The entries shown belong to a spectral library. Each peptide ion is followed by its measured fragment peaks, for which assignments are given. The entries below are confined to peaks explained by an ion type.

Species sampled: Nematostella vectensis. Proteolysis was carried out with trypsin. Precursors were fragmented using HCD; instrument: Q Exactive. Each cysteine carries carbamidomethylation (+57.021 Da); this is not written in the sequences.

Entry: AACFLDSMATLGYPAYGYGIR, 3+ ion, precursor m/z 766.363
<peaks>
picco 169.097: 94 <PA internal>
picco 175.119: 55 <y1>
picco 187.145: 49 <TL-CO internal>
picco 215.139: 30 <TL internal>
picco 275.118: 17 <a3>
picco 303.113: 98 <b3>
picco 345.224: 25 <y3>
picco 448.734: 283 <y8++>
picco 450.181: 21 <b4>
picco 508.284: 21 <y4>
picco 530.264: 18 <y9++>
picco 536.216: 47 <CFLD internal>
picco 563.267: 58 <b5>
picco 565.309: 164 <y5>
picco 678.292: 30 <b6>
picco 728.370: 196 <y6>
picco 747.310: 21 <b7-H2O>
picco 799.412: 136 <y7>
picco 896.463: 999 <y8>
picco 967.405: 20 <b9>
picco 1050.434: 67 <b10-H2O>
picco 1059.520: 121 <y9>
picco 1116.545: 407 <y10>
picco 1229.627: 24 <y11>
picco 1238.554: 24 <b12>
picco 1330.679: 17 <y12>
</peaks>
Conf.: firm

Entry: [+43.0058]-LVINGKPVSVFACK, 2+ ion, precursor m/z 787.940
<peaks>
picco 120.081: 999 <Imm-F>
picco 129.102: 540 <a1>
picco 130.086: 102 <y1-NH3>
picco 133.043: 70 <Imm-C(cam)>
picco 147.113: 190 <y1>
picco 157.097: 627 <b1>
picco 185.165: 118 <VI-CO internal>
picco 186.124: 101 <GK internal>
picco 213.160: 180 <VI internal>
picco 228.134: 91 <IN internal>
picco 228.170: 95 <a2>
picco 256.165: 965 <b2>
picco 285.156: 61 <ING internal>
picco 300.166: 125 <NGK internal>
picco 307.143: 338 <y2>
picco 369.249: 203 <b3>
picco 378.179: 184 <y3>
picco 525.249: 174 <y4>
picco 540.315: 69 <b5>
picco 603.818: 112 <y11++>
picco 660.361: 193 <y12++>
picco 709.897: 113 <y13++>
picco 711.347: 148 <y6>
picco 779.425: 111 <parent-NH3++>
picco 907.470: 904 <y8>
picco 1035.562: 61 <y9>
picco 1092.587: 243 <y10>
picco 1189.610: 74 <y11-NH3>
picco 1206.628: 299 <y11>
picco 1319.706: 115 <y12>
</peaks>
Conf.: good